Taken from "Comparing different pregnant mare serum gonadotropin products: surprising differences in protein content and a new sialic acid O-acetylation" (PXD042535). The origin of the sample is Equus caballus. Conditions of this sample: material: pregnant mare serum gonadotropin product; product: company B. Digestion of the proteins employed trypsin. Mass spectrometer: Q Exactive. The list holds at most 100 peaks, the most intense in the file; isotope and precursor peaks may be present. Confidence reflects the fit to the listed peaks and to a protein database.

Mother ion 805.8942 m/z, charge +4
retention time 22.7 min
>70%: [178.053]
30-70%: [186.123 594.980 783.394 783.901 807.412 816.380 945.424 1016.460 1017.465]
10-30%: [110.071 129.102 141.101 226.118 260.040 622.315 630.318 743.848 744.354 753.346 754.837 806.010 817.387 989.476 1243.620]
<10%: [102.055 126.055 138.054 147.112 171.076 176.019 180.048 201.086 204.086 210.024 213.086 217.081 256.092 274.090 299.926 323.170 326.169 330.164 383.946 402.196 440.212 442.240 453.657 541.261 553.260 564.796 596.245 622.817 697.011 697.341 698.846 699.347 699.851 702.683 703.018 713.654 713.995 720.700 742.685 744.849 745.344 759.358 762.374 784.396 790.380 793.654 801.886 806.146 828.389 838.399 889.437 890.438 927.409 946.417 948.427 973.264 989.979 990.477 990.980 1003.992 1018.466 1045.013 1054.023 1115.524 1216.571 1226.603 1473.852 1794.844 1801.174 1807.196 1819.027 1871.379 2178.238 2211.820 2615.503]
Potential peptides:
1. K(cam)LTSGPSSGNKEPPQPDLNTVAEGETSHASK (25%)
2. (cam)-KLTSGPSSGNKEPPQPDLNTVAEGETSHASK (10%)
Positional isomers that this scan does not fully resolve.
Observed mass: 3219.548 Da
Peaks accounted for (top candidate):
102.055 E immonium
110.071 H immonium
129.102 y1-H2O
141.101 b2-H2O^2
147.112 y1
323.170 internal-PPQ
326.169 internal-PDL
440.212 internal-PDLN
442.240 y4
541.261 internal-PDLNT
622.315 b12^2
622.817 b12^2 isotope
630.318 y6
702.683 b20^3
703.018 b20^3 isotope
759.358 y7
783.394 b15^2
783.901 b15^2 isotope
784.396 b15^2 2nd isotope
816.380 y8
817.387 y8 isotope
828.389 y16^2
889.437 b17^2
927.409 y9-H2O
945.424 y9
989.476 y19^2
989.979 y19^2 isotope
990.477 y19^2 2nd isotope
990.980 y19^2 3rd isotope
1016.460 y10
1017.465 y10 isotope
1018.466 y10 2nd isotope
1045.013 b20-NH3^2
1115.524 y11
1216.571 y12
1226.603 b12-NH3
1243.620 b12